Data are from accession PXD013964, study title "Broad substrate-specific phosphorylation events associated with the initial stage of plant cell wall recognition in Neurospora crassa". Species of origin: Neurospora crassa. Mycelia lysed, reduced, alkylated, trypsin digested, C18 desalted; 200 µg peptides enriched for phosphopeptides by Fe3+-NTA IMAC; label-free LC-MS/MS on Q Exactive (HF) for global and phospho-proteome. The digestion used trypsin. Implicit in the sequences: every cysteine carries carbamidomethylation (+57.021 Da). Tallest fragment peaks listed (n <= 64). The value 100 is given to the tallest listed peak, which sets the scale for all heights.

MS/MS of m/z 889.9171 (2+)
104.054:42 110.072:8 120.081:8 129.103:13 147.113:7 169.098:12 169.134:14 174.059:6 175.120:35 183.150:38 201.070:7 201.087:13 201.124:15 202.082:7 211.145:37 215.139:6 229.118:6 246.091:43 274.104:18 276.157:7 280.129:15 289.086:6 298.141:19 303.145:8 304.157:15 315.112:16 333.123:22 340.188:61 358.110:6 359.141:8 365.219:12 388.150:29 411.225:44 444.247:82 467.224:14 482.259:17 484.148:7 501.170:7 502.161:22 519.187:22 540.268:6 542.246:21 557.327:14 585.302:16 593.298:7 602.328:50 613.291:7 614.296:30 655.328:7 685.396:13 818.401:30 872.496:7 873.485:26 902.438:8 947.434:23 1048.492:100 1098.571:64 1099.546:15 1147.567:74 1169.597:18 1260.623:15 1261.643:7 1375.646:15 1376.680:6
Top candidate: MNSADIVTETDQAVER
Certainty: 99%
Chemical formula: C71H119N21O30S
Calculated mass: 1777.8152 Da
Error: +2.5 ppm
Intensity explained: 44%
Bonds covered: 11 of 15
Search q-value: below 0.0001
Source protein: Inositol-1-monophosphatase (NCU06348, Q7S9V8)
Protein's organism: Neurospora crassa
Neutral mass: 1777.820 Da
Residues the ladder does not order: M1-N2, T10-D11, Q12-V14
Annotated peaks:
104.054 42 imm. M
110.072 8 unknown
120.081 8 unknown
129.103 13 unknown
147.113 7 unknown
169.098 12 unknown
169.134 14 unknown
174.059 6 unknown
175.120 35 y1
183.150 38 unknown
201.070 7 unknown
201.087 13 unknown
201.124 15 VT internal
202.082 7 NS internal
211.145 37 unknown
215.139 6 unknown
229.118 6 DI internal
246.091 43 b2
274.104 18 SAD internal
276.157 7 unknown
280.129 15 unknown
289.086 6 unknown
298.141 19 unknown
303.145 8 unknown
304.157 15 y2
315.112 16 b3-H2O
333.123 22 b3
340.188 61 unknown
358.110 6 unknown
359.141 8 unknown
365.219 12 unknown
388.150 29 unknown
411.225 44 unknown
444.247 82 unknown
467.224 14 unknown
482.259 17 unknown
484.148 7 unknown
501.170 7 b5-H2O
502.161 22 b5-NH3
519.187 22 b5
540.268 6 unknown
542.246 21 unknown
557.327 14 unknown
585.302 16 y5-NH3
593.298 7 unknown
602.328 50 y5
613.291 7 unknown
614.296 30 unknown
655.328 7 unknown
685.396 13 unknown
818.401 30 y7
872.496 7 unknown
873.485 26 unknown
902.438 8 unknown
947.434 23 y8
1048.492 100 y9
1098.571 64 unknown
1099.546 15 unknown
1147.567 74 y10
1169.597 18 unknown
1260.623 15 y11
1261.643 7 unknown
1375.646 15 y12
1376.680 6 unknown